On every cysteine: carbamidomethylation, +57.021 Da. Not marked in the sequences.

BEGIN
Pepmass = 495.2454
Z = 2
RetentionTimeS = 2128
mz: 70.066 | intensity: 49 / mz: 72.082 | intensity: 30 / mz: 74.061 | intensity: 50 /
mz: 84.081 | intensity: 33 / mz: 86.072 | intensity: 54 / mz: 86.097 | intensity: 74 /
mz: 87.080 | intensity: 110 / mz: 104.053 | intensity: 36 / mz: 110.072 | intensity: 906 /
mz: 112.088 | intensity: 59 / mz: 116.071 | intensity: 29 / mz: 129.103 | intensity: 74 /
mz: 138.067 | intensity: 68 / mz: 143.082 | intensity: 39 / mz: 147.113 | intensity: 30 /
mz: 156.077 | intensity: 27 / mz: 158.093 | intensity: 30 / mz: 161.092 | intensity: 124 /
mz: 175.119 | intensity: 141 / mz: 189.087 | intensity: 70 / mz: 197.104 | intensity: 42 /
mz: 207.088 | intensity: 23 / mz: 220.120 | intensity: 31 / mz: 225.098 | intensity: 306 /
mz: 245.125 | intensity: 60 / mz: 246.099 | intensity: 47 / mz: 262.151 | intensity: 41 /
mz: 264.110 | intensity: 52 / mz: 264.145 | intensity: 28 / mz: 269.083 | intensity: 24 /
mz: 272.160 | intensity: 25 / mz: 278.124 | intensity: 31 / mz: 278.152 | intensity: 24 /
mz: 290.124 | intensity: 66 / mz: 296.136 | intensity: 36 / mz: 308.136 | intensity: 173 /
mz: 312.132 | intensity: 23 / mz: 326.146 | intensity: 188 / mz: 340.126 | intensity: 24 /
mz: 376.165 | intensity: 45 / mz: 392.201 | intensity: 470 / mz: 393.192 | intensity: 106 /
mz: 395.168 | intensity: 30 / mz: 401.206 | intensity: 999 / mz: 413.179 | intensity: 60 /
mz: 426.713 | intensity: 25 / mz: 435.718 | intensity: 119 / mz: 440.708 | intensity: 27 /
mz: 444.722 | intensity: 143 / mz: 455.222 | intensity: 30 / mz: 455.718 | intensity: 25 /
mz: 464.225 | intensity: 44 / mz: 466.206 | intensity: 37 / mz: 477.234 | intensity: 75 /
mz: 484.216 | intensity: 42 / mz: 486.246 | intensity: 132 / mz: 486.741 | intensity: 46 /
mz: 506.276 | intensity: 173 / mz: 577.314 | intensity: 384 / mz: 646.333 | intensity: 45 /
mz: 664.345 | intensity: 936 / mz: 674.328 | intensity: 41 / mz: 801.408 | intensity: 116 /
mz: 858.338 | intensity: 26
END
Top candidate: TSHSAIMSR
Confidence: 99%
Other possibilities: none found
Chemical formula: C39H68N14O14S
Calculated monoisotopic mass: 988.4760 Da
Share of listed intensity explained: 84%
Bond coverage: 8 of 8
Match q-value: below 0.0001
Order not shown by the fragments: none
What each peak is: y7++ (401.206) | y6+ (664.345) | immonium H (110.072) | y7-H2O++ (392.201) | y5+ (577.314) | internal-SH (225.098) | b3+ (326.146) | y4+ (506.276) | b3-H2O+ (308.136) | y8++ (444.722) | y1+ (175.119) | prec-H2O++ (486.246) | a2+ (161.092) | y8-H2O++ (435.718) | y7+ (801.408) | y3+ (393.192) | immonium L/I (86.097) | b2+ (189.087) | b4+ (413.179) | y2-NH3+ (245.125) | immonium R-NH3 (112.088) | a1+ (74.061) | y6-H2O+ (646.333) | y3-NH3+ (376.165) | b5+ (484.216) | internal-SH-CO (197.104) | y2+ (262.151) | b5-H2O+ (466.206) | internal-HSA (296.136) | immonium M (104.053) | internal-HSA-H2O (278.124) | b4-H2O+ (395.168) | y1-NH3+ (158.093) | internal-SAI (272.160) | internal-SHS (312.132) | internal-SH-H2O (207.088)

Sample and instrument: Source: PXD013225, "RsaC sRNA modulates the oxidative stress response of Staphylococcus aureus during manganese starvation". Organism: Staphylococcus aureus. Recorded for this sample: material: cytoplasmic proteins; method: label-free nanoLC-MS/MS. Peptides were generated by digestion with trypsin.